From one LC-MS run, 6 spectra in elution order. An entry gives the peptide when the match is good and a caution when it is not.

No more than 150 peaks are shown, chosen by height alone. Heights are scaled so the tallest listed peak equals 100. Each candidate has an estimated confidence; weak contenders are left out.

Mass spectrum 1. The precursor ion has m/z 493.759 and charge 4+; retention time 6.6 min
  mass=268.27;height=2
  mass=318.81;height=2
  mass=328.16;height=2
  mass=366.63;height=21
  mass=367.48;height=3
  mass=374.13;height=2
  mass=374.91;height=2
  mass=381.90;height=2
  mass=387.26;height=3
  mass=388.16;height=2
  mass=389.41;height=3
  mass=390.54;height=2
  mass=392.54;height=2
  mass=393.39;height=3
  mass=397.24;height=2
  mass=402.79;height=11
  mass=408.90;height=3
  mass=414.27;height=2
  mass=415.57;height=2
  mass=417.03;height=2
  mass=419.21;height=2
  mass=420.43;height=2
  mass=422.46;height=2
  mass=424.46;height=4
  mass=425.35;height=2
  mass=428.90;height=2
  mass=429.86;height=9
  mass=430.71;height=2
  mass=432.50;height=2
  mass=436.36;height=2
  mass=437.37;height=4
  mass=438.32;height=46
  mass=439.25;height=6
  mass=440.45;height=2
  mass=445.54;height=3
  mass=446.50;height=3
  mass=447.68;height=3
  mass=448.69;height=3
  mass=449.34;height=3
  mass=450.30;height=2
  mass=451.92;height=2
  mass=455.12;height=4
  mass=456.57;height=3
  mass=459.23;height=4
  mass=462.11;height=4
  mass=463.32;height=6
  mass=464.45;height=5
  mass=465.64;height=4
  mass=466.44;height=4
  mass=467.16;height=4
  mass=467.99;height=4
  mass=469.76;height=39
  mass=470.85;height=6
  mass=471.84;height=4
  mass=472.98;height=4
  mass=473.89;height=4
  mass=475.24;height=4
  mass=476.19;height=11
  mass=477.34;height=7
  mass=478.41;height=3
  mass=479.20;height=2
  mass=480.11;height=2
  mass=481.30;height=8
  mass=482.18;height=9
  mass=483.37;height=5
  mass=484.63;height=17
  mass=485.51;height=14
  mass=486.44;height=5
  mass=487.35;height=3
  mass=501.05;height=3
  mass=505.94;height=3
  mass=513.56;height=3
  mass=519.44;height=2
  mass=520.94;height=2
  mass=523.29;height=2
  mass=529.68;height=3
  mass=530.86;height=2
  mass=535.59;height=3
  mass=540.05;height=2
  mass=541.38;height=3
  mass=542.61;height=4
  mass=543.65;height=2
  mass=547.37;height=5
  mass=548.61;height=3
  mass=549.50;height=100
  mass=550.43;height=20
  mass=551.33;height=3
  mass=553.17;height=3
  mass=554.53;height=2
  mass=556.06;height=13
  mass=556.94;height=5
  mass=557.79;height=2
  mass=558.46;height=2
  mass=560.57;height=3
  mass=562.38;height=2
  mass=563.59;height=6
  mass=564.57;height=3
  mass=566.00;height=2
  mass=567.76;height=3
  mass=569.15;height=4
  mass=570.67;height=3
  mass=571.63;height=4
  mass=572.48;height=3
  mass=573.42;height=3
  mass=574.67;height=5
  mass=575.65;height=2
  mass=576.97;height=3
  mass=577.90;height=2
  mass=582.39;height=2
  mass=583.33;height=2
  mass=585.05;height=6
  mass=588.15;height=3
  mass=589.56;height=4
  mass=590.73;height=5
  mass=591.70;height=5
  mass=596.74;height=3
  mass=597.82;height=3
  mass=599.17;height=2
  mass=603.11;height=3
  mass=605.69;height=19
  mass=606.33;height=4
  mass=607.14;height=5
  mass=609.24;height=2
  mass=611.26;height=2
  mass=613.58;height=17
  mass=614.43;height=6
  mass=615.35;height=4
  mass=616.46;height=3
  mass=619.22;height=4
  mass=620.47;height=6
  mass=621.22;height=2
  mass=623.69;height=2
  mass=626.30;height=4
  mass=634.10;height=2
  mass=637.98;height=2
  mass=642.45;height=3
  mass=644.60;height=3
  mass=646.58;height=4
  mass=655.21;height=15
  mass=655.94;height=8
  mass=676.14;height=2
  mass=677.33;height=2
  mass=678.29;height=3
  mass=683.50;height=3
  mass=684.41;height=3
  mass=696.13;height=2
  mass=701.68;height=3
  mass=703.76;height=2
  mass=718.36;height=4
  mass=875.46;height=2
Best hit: LHHAC[+57.0215]QGAPVLRPSVC[+71.0371]R
Match probability: 45%
Runners-up: anything else, probability 55%
Peak annotations: 366.63 = y9+++, 402.79 = b7++, 438.32 = b8++, 459.23 = b4, 549.50 = y9++, 613.58 = y11++

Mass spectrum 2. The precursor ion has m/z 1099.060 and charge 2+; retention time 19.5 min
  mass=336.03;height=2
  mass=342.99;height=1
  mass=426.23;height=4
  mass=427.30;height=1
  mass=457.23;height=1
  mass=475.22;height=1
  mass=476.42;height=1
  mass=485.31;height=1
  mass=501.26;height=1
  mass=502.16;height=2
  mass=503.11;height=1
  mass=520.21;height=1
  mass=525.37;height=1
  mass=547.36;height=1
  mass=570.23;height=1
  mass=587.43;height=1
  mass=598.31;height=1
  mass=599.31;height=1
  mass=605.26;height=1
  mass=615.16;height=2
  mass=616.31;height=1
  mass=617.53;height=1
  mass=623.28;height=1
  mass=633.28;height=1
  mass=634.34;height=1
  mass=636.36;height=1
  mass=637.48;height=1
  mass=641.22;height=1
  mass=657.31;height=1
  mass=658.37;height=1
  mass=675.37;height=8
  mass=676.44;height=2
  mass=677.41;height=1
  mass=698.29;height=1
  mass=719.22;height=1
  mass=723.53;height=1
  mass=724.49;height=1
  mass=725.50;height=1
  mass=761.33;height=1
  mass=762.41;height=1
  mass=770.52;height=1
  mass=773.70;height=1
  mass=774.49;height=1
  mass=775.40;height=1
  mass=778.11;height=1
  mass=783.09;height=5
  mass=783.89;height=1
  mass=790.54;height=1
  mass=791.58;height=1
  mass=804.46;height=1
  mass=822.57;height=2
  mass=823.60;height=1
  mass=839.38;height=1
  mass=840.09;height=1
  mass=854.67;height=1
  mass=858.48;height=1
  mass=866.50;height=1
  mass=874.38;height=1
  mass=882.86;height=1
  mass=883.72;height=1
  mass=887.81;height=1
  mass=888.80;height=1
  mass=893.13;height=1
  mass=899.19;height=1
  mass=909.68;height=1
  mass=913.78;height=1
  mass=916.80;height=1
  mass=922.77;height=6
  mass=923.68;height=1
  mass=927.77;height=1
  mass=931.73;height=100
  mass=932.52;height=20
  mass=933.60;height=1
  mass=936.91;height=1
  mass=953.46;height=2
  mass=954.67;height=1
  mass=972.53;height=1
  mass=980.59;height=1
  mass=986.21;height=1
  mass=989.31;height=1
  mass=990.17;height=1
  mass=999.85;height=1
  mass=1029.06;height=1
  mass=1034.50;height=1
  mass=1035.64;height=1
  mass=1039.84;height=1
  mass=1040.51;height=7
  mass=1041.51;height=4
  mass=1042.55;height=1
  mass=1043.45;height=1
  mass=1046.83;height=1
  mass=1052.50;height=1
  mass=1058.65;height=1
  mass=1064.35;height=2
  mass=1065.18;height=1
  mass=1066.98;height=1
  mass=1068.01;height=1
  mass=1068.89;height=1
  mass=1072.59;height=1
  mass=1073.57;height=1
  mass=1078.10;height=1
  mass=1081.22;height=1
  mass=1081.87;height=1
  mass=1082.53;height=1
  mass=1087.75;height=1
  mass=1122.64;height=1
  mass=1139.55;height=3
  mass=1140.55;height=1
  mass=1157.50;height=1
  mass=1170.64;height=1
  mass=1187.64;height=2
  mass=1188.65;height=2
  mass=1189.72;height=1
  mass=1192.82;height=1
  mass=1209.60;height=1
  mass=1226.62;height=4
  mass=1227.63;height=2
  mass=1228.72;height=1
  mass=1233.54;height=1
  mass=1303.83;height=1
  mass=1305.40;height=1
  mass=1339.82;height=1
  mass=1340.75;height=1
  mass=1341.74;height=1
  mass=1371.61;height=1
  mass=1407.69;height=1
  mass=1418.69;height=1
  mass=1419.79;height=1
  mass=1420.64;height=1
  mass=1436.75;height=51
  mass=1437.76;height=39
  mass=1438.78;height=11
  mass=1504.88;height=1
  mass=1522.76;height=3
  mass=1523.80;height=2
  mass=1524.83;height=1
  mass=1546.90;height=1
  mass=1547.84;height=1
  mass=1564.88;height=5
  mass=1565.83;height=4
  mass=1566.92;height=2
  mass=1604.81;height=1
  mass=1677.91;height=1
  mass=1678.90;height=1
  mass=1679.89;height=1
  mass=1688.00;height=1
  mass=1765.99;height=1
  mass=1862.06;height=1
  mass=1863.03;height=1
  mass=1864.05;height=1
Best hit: [+57.0215]-YDPSLKPLSVSYDQATSLR
Match probability: 70%
Runners-up: anything else, probability 30%
Peak annotations: 615.16 = b5-H2O, 675.37 = y6, 676.44 = y6 isotope, 783.09 = y14++, 931.73 = y17++, 1436.75 = y13, 1437.76 = y13 isotope, 1522.76 = b13, 1523.80 = b13 isotope, 1564.88 = y14, 1565.83 = y14 isotope

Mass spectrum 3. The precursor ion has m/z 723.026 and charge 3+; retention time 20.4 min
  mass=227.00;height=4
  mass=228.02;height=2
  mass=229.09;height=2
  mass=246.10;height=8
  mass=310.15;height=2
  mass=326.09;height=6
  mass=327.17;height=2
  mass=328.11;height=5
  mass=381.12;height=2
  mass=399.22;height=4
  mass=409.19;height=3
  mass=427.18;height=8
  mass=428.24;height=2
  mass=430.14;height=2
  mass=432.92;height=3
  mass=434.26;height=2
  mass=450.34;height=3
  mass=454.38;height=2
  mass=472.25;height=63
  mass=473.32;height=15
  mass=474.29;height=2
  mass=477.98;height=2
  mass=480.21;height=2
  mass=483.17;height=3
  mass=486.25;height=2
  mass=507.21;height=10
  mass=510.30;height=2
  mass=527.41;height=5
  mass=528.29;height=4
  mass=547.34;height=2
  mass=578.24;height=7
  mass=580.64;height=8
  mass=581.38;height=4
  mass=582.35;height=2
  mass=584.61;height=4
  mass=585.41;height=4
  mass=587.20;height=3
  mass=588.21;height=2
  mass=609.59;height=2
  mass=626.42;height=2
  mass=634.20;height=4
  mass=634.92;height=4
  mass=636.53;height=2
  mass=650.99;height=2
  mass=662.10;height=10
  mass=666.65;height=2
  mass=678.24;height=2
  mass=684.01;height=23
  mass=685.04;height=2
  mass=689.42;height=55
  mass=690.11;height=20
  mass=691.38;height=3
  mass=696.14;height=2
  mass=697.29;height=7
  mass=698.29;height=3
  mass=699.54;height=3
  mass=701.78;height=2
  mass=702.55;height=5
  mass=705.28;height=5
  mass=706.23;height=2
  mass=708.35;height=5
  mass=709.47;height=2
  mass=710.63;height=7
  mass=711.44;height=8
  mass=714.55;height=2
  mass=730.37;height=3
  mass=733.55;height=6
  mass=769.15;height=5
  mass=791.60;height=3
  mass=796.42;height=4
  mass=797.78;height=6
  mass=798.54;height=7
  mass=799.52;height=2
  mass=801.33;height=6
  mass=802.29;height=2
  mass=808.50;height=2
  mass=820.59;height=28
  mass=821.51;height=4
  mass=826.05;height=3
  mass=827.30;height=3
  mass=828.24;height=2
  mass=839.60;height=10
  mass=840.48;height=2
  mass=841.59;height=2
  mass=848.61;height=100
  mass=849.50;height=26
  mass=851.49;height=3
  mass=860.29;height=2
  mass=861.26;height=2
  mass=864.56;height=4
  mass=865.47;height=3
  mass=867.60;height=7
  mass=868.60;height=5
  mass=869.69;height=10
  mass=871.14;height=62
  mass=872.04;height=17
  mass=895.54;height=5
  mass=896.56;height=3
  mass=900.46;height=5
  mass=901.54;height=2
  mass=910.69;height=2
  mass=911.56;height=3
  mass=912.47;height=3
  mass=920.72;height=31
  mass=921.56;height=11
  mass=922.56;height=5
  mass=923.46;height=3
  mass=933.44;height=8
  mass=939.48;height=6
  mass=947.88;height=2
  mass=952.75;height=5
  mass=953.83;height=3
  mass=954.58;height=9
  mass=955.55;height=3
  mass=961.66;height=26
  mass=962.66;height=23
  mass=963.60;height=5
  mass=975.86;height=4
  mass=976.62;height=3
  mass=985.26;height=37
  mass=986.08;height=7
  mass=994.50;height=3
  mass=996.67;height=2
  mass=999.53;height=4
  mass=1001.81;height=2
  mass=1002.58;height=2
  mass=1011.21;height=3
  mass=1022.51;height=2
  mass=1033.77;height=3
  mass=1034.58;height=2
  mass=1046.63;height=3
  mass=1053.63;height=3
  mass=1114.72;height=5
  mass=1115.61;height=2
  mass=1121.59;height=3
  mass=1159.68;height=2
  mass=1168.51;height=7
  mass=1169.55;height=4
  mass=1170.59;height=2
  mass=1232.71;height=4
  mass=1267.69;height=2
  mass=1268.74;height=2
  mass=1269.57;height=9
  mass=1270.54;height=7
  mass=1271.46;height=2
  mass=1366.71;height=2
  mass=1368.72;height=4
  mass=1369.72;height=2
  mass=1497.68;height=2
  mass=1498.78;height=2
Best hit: no confident match

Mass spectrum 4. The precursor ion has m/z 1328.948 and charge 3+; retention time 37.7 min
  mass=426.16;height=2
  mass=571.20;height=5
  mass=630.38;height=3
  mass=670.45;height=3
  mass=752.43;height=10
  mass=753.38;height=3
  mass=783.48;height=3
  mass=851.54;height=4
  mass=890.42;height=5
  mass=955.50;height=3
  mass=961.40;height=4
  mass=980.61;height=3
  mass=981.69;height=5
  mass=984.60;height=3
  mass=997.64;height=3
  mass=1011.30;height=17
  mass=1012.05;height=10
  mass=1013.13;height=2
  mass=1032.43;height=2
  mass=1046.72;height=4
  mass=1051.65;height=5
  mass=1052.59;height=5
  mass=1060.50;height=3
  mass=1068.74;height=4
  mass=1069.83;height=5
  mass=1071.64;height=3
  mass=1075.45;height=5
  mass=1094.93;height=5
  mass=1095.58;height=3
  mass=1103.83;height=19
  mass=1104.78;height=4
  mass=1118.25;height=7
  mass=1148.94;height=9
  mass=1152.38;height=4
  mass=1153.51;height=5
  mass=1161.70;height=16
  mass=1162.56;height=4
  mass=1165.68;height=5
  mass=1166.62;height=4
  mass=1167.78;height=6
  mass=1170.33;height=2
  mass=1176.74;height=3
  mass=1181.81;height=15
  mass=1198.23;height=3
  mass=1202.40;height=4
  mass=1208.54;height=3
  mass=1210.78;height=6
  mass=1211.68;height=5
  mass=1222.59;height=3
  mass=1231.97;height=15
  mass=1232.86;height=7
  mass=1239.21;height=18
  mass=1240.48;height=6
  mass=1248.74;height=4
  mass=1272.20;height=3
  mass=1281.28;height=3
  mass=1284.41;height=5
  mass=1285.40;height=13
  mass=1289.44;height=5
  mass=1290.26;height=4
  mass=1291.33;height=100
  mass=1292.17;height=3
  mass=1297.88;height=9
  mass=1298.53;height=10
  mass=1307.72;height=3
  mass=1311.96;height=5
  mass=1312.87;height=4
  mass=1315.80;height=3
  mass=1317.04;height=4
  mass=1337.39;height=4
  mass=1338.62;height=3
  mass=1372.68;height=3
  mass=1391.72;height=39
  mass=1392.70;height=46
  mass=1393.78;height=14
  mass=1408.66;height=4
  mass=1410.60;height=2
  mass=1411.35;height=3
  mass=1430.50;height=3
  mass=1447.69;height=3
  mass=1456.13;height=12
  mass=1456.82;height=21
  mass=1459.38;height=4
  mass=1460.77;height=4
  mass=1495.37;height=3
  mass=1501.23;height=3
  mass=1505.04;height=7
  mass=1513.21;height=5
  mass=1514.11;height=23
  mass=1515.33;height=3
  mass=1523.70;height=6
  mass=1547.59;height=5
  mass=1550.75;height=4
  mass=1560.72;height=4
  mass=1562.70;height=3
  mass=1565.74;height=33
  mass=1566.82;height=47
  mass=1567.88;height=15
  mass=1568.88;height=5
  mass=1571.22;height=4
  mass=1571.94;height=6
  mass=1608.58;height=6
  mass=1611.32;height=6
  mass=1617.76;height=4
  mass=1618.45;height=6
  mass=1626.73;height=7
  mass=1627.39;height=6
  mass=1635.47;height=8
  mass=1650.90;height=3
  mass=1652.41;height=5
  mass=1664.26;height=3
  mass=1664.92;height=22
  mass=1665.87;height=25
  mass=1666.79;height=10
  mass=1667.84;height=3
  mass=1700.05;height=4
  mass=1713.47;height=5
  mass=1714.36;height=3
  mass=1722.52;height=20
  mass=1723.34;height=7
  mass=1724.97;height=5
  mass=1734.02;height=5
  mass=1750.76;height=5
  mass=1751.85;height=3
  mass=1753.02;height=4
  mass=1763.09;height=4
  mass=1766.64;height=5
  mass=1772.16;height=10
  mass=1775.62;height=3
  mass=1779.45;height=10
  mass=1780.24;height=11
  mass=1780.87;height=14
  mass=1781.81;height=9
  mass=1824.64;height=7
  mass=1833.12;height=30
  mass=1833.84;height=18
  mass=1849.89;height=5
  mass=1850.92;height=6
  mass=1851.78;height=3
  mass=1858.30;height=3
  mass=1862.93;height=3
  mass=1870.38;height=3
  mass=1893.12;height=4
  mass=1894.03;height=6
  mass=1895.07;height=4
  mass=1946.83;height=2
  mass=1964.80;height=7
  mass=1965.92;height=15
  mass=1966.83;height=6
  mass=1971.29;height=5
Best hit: none found

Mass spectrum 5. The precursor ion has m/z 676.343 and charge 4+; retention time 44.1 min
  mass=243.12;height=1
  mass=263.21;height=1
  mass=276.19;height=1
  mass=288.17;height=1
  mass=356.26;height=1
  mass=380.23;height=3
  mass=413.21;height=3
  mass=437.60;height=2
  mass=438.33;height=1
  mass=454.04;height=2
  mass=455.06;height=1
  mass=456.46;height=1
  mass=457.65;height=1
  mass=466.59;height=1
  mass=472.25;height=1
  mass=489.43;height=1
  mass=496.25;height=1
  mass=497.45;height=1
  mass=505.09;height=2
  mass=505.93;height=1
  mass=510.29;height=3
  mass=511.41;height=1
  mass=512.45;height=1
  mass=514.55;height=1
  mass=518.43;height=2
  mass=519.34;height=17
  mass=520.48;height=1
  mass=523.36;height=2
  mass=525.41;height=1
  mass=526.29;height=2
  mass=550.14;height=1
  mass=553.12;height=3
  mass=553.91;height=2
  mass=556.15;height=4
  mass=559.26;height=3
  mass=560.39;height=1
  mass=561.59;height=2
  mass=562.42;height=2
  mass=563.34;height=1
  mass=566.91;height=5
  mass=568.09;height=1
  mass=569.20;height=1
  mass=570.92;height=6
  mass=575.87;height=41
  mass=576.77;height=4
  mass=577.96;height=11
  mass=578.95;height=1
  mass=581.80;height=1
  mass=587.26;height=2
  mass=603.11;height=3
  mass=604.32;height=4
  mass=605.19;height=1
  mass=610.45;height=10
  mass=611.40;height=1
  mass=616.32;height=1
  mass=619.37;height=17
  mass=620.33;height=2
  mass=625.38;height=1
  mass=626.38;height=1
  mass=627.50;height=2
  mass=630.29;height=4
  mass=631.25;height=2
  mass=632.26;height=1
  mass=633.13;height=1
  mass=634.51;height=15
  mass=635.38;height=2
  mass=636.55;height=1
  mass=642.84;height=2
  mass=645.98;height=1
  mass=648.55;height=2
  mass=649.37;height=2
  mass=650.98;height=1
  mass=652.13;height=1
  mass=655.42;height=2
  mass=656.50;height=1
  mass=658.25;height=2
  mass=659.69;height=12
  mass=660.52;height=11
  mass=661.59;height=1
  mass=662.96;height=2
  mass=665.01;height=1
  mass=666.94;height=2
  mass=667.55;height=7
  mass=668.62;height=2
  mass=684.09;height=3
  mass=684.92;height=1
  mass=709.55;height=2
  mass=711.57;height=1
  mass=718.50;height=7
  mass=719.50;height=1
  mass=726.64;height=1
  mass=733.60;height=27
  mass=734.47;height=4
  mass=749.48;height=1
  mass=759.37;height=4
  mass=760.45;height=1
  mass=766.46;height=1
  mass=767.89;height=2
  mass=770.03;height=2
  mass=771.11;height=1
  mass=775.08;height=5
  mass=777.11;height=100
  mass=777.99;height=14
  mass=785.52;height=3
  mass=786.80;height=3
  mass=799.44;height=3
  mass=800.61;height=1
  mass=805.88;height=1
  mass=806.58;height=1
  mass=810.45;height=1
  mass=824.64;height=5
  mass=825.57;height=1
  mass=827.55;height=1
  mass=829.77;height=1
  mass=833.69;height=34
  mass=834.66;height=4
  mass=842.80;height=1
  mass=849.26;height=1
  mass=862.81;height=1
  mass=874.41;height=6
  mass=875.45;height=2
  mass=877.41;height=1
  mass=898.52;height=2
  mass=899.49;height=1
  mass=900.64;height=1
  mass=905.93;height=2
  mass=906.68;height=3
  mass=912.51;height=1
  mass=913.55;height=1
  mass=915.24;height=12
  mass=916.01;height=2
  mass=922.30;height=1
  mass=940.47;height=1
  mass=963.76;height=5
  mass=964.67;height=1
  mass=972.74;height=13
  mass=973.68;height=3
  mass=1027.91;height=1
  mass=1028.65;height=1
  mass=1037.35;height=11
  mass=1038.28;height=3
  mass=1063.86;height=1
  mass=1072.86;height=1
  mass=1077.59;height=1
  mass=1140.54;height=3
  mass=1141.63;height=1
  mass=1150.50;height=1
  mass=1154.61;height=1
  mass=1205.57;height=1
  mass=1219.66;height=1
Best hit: unassigned

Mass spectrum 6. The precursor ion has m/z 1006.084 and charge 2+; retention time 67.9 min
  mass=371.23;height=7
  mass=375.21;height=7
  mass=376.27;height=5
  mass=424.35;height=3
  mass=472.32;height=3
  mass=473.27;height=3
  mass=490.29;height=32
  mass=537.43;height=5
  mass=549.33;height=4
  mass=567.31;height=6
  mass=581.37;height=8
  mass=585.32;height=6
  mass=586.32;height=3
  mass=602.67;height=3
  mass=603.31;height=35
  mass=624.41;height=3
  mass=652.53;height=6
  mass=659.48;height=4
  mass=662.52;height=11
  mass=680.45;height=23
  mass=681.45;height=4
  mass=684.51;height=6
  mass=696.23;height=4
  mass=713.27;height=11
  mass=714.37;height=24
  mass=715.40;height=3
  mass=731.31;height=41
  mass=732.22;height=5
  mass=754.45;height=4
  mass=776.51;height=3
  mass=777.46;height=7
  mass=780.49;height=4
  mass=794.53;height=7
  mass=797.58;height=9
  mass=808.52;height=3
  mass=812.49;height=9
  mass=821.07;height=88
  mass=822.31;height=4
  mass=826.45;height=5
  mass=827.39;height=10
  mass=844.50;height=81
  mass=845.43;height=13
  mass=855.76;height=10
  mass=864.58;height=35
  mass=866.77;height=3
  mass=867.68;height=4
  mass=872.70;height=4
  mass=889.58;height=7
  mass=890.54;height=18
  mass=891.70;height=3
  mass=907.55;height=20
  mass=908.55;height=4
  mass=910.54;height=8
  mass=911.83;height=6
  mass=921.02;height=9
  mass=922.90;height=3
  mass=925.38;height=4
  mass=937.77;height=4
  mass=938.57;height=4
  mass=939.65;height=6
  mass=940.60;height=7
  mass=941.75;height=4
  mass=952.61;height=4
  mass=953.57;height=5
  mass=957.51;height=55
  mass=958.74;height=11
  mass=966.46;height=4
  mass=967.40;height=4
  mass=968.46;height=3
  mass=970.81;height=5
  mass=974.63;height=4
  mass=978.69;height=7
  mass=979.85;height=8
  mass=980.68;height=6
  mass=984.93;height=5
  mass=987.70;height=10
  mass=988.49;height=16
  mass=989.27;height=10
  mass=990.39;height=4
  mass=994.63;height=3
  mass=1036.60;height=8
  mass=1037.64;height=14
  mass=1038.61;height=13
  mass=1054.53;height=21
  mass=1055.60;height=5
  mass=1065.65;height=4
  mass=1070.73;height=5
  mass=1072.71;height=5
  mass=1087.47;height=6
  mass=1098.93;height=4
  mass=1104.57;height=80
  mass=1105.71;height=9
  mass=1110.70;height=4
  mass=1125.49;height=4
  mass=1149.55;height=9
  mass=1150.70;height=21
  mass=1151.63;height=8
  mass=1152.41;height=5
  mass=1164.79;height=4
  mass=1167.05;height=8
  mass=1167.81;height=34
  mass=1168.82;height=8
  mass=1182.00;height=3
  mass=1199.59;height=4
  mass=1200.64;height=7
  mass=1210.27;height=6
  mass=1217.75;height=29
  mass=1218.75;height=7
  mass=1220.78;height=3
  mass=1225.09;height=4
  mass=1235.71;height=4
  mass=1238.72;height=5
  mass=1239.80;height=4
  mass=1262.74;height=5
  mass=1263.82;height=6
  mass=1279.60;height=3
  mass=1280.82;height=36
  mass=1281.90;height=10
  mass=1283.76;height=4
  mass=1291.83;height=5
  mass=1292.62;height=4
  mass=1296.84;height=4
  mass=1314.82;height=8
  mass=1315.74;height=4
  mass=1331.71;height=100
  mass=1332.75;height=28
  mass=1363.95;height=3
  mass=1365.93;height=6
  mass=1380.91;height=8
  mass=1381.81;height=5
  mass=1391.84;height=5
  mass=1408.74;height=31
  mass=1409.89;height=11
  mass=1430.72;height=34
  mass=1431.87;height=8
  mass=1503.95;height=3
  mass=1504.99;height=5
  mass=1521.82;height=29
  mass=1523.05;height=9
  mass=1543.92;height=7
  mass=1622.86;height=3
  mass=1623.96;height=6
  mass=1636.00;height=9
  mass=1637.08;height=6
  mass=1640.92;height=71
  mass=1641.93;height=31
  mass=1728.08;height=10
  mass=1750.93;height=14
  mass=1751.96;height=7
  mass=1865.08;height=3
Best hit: GLLSPLVNLFILQLNN[+0.9840]NK
Match probability: 60%
Runners-up: GLLSPLVNLFILQLN[+0.9840]NNK, probability 25%; GLLSPLVNLFILQLNNN[+0.9840]K, probability 15%
Peak annotations (best match): 371.23 = b4, 490.29 = y4, 581.37 = b6, 585.32 = y5-H2O, 603.31 = y5, 662.52 = b7-H2O, 680.45 = b7, 681.45 = b7 isotope, 713.27 = y6-H2O, 714.37 = y6-NH3, 715.40 = y6-NH3 isotope, 731.31 = y6, 732.22 = y6 isotope, 776.51 = b8-H2O, 777.46 = b8-NH3, 794.53 = b8, 821.07 = y14++, 826.45 = y7-H2O, 827.39 = y7-NH3, 844.50 = y7, 845.43 = y7 isotope, 864.58 = y15++, 889.58 = b9-H2O, 890.54 = b9-NH3, 891.70 = b9-NH3 isotope, 907.55 = b9, 908.55 = b9 isotope, 921.02 = y16++, 957.51 = y8, 1036.60 = b10-H2O, 1037.64 = b10-NH3, 1054.53 = b10, 1055.60 = b10 isotope, 1104.57 = y9, 1105.71 = y9 isotope, 1150.70 = b11-NH3, 1151.63 = b11-NH3 isotope, 1167.81 = b11, 1168.82 = b11 isotope, 1200.64 = y10-NH3, 1217.75 = y10, 1218.75 = y10 isotope, 1262.74 = b12-H2O, 1263.82 = b12-NH3, 1280.82 = b12, 1281.90 = b12 isotope, 1331.71 = y11, 1332.75 = y11 isotope, 1391.84 = b13-NH3, 1408.74 = b13, 1409.89 = b13 isotope, 1430.72 = y12, 1431.87 = y12 isotope, 1503.95 = b14-H2O, 1504.99 = b14-NH3, 1521.82 = b14, 1543.92 = y13, 1622.86 = y14-H2O, 1623.96 = y14-NH3, 1636.00 = b15, 1637.08 = b15 isotope, 1640.92 = y14, 1641.93 = y14 isotope, 1728.08 = y15, 1750.93 = b16, 1751.96 = b16 isotope, 1865.08 = b17

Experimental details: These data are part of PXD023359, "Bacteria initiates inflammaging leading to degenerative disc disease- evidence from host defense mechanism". This one is from Homo sapiens. Sample details: clinical group: herniated disc. Protease for the digest: trypsin. How were the spectra acquired? On LTQ Orbitrap Velos, using CID. Low-resolution MS/MS; allow 0.5 m/z on fragment masses.